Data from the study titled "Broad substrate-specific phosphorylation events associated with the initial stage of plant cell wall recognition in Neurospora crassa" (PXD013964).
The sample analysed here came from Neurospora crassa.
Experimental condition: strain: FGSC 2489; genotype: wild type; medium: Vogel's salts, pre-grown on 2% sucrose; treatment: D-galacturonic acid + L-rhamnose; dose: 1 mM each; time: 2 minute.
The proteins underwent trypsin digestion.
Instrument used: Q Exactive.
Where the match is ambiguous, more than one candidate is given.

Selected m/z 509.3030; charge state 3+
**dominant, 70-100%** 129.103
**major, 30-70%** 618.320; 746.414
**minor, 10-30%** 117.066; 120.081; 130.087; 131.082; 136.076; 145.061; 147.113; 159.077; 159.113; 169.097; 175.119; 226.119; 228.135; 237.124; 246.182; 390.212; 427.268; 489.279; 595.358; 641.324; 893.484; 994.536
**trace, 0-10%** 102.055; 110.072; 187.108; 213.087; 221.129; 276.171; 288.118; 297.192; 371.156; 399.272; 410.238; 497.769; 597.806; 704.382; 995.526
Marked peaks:
102.055 imm E
129.103 y1-H2O
130.087 y1-NH3
147.113 y1
169.097 b2-NH3
226.119 b3-NH3
246.182 y2
399.272 a5
410.238 b5-NH3
427.268 b5
595.358 b7
704.382 y6
Proposed sequence: KGGLAPAKVDELTVK 0.90
Mods: none
Molecular formula: C68H120N18O21
Calculated mass: 1524.8875 Da
Error: -0.2 ppm
Matched intensity: 37%
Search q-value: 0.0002
From protein: Protein disulfide-isomerase erp38 (erp38, Q92249)
Species: Neurospora crassa
Measured neutral mass: 1524.887 Da